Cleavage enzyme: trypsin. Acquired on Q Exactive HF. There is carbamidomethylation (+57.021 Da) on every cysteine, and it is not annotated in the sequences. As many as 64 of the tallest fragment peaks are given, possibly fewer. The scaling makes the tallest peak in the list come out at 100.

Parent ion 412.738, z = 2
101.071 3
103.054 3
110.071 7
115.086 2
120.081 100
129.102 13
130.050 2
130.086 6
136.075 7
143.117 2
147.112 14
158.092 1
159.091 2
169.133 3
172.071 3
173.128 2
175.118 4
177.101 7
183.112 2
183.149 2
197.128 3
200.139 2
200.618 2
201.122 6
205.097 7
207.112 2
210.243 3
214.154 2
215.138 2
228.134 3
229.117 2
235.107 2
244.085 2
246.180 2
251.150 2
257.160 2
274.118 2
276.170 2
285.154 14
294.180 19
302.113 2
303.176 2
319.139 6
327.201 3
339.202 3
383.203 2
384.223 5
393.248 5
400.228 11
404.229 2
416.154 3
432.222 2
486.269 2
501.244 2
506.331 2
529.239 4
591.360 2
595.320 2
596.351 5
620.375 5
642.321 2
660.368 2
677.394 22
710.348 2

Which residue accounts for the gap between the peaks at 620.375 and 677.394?
With a residue mass of 57.021, glycine (G) matches the gap of 57.019.

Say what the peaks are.
120.08 is F immonium, 677.39 is y6, 294.18 is y2, 285.15 is int. GNL, 147.11 is y1, 129.10 is y1-H2O, 177.10 is a2, 205.10 is b2, 130.09 is y1-NH3, 319.14 is b3, 393.25 is y3, 620.38 is y5, 384.22 is int. GNLV, 327.20 is int. NLV, 172.07 is int. GN, 228.13 is int. NL, 339.20 is y6++, 276.17 is y2-H2O, 302.11 is b3-NH3, 506.33 is y4, 660.37 is y6-NH3, 200.14 is int. NL-CO, 432.22 is b4, 404.23 is a4

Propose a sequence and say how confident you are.
1) FGNLVFK (prob. 99%)

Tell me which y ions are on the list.
y1, y2, y3, y4, y5 and y6.

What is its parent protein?
Myosin-10-like (LOC116307794, A0A6P8J216, Actinia tenebrosa), residues 353 to 359.